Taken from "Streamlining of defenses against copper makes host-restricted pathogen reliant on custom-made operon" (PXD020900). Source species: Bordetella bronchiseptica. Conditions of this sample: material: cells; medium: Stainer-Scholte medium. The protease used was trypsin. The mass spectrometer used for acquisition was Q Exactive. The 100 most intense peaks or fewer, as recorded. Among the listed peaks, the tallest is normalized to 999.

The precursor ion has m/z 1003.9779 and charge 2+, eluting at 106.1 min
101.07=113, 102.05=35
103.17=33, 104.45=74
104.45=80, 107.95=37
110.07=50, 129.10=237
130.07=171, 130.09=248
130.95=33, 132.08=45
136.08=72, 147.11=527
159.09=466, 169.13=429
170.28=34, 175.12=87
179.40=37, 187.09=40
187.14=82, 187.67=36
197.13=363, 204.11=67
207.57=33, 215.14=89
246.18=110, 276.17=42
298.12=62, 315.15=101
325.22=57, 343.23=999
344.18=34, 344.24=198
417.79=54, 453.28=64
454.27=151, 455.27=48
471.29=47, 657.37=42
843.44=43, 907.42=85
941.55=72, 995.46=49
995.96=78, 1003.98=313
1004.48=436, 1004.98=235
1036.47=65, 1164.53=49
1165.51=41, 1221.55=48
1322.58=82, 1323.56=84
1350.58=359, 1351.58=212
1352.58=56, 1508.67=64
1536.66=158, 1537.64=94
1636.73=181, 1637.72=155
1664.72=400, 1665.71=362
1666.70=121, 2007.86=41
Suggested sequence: LTEYERDEQGEWQPVK
Estimated confidence: 99%
PTMs: none
Chemical formula: C88H131N23O31
Bond coverage: 9 of 15
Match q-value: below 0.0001
Source protein: DNA-directed RNA polymerase subunit beta' (rpoC, Q7WRD8)
Position in protein: 552-567
Protein's organism: Bordetella bronchiseptica
Precursor neutral mass: 2005.941 Da
Order not fixed by the main ion series: L1-T2, Y4-D7, E8-Q9, G10-E11
Assignments: 101.07 is immonium Q, 102.05 is immonium E, 129.10 is y1-H2O, 130.09 is y1-NH3, 136.08 is immonium Y, 147.11 is y1, 159.09 is immonium W, 187.14 is a2, 197.13 is b2-H2O, 215.14 is b2, 246.18 is y2, 315.15 is internal WQ, 325.22 is y3-H2O, 343.23 is y3, 344.18 is b3, 344.24 is y3 13C, 453.28 is y4-H2O, 454.27 is y4-NH3, 455.27 is y4-NH3 13C, 471.29 is y4, 657.37 is y5, 843.44 is y7, 907.42 is b7, 995.46 is precursor-NH3 2+, 1003.98 is precursor 2+, 1004.48 is precursor 2+ 13C, 1004.98 is precursor 2+ 13C2, 1164.53 is b9, 1322.58 is a11, 1350.58 is b11, 1351.58 is b11 13C, 1352.58 is b11 13C2, 1508.67 is a12, 1536.66 is b12, 1636.73 is a13, 1637.72 is a13 13C, 1664.72 is b13, 1665.71 is b13 13C, 1666.70 is b13 13C2